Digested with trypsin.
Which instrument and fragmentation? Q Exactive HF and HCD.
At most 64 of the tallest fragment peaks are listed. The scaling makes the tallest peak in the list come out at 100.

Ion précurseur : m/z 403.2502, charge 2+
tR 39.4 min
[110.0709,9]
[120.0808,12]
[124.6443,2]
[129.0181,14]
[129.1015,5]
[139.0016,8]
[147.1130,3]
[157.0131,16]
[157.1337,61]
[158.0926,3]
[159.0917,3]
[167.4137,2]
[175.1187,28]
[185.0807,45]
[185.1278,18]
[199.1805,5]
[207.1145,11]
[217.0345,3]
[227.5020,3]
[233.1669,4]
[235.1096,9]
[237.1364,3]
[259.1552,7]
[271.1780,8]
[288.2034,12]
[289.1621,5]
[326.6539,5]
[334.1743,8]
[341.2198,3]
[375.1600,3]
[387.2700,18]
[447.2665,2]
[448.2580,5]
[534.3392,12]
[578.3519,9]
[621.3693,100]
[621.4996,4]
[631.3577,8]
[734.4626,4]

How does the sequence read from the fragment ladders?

The precursor's neutral mass is 804.486 Da, given m/z 403.2502 and charge 2+.

With water plus a proton (19.018) as the starting point, the y ladder from the C-terminus reads:
y1 175.1187: +156.1009 = R
y2 288.2034: +113.0847 = L/I
y3 387.2700: +99.0666 = V
y4 534.3392: +147.0692 = F
y5 621.3693: +87.0301 = S
y6 734.4626: +113.0933 = L/I
MH+ exceeds the last y ion by 71.03, corresponding to A

ALSFVLR is the matched peptide, and its calculated mass is 804.486 Da. These steps cannot tell L from I.

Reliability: 99%
Annotation:
- y1 +R, 175.12
- y2 +L, 288.20
- y3 +V, 387.27
- y4 +F, 534.34
- y5 +S, 621.37
- y6 +L, 734.46
- b2 +AL, 185.13
- y1-NH3, 158.09
- y2-NH3, 271.18
- y4-NH3^2, 259.16
- a2, 157.13
- int. SF-CO, 207.11
- int. SF, 235.11
- int. SFV, 334.17
- immonium F, 120.08